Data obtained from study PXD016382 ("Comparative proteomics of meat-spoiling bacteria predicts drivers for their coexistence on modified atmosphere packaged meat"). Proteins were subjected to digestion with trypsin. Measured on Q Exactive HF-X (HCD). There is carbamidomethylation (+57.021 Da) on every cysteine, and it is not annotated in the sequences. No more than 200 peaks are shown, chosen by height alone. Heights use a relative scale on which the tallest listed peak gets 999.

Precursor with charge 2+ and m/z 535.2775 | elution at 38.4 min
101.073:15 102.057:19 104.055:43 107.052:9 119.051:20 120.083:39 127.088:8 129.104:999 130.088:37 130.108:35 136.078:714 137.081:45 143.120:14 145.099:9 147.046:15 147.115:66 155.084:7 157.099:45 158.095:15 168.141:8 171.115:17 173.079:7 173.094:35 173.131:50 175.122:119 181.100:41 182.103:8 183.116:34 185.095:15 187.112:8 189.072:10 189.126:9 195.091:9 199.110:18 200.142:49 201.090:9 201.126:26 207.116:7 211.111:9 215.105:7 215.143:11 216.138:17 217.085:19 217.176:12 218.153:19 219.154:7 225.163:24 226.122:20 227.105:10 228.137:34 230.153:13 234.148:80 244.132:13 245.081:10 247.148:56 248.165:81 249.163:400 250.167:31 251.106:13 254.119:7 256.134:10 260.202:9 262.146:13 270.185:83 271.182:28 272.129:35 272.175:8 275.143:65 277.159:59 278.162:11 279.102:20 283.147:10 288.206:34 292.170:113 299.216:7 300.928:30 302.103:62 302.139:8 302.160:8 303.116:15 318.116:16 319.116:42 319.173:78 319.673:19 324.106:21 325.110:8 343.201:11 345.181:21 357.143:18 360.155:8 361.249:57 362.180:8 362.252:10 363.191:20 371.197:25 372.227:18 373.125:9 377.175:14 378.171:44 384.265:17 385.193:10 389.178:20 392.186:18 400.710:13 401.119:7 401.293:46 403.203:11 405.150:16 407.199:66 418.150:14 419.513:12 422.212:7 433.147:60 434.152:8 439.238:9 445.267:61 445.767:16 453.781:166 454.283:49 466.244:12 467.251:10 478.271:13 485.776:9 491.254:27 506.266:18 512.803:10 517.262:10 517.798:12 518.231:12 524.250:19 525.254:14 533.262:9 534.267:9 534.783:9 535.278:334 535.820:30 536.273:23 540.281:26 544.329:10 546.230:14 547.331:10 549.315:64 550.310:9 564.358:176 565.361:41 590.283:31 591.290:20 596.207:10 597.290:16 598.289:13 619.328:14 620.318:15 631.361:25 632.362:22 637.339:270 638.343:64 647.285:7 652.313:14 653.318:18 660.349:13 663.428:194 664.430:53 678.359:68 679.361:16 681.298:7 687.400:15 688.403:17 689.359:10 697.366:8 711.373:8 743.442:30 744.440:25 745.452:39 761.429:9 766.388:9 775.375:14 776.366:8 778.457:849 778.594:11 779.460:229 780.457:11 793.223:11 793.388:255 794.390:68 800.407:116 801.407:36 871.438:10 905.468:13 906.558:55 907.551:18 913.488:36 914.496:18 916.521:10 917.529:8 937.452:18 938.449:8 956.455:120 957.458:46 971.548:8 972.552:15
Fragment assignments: 147.115 = y1 +K, 248.165 = y2 +T, 361.249 = y3 +I, 549.315 = y5 +GM, 678.359 = y6 +E, 793.388 = y7 +D, 956.455 = y8 +Y, 277.159 = b2 +LY, 392.186 = b3 +D, 129.104 = y1-H2O, 130.088 = y1-NH3, 230.153 = y2-H2O, 660.349 = y6-H2O, 775.375 = y7-H2O, 776.366 = y7-NH3, 249.163 = a2, 302.103 = int(DEG), 302.160 = int(GMI), 318.116 = int(EGM), 433.147 = int(DEGM), 102.057 = imm. E, 104.055 = imm. M, 136.078 = imm. Y, 130.108 = y1-H2O isotope, 137.081 = imm. Y isotope, 250.167 = a2 isotope, 278.162 = b2 isotope, 362.252 = y3 isotope, 434.152 = int(DEGM) isotope, 679.361 = y6 isotope, 794.390 = y7 isotope, 957.458 = y8 isotope
Call: LYDEGMITK (confidence 0.90)
Mods: none | Theoretical neutral mass: 1068.5161 Da | Precursor error: +22.7 ppm | Matched intensity: 38% | From protein: SHOCT domain-containing protein (CKN69_05790, A0A7Z8G5A0) | Residues: 144-152 | Protein's organism: Carnobacterium divergens | Precursor neutral mass: 1068.540 Da | Residues the ladder does not order: G5-M6